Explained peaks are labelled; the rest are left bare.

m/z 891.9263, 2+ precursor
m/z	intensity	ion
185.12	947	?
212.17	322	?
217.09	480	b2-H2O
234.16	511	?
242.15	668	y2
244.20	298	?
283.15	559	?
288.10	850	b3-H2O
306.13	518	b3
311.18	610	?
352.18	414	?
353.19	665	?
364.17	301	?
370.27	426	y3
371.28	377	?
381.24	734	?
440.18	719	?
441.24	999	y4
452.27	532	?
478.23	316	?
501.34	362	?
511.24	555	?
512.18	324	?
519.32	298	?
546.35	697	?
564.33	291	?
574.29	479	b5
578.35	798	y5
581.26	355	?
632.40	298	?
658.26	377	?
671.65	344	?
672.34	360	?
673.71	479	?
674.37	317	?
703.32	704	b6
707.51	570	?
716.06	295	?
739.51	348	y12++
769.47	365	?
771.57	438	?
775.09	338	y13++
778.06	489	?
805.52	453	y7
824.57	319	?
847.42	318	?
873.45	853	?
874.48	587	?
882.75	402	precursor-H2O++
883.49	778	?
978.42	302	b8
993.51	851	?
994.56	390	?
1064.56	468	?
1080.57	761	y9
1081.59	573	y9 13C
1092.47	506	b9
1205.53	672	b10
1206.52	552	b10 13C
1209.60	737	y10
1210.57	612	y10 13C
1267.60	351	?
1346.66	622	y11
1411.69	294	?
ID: FSAMHEFQNLHAQSK(+8.01)
Probability correct: 0.99
Modified residues: a heavy SILAC label on K15
Chemical formula: C72[13C]6H115N21[15N]2O23S
Backbone bonds with an ion: 11 of 14
Source protein: Glycogen [starch] synthase, muscle (GYS1, P13807)
Position in protein: 287-301

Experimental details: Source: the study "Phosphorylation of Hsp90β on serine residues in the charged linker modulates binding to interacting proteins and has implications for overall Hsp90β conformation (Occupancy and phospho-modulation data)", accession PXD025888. The sample was prepared from Homo sapiens. Data were collected on Orbitrap Fusion. Fragment m/z values are accurate only to about 0.5.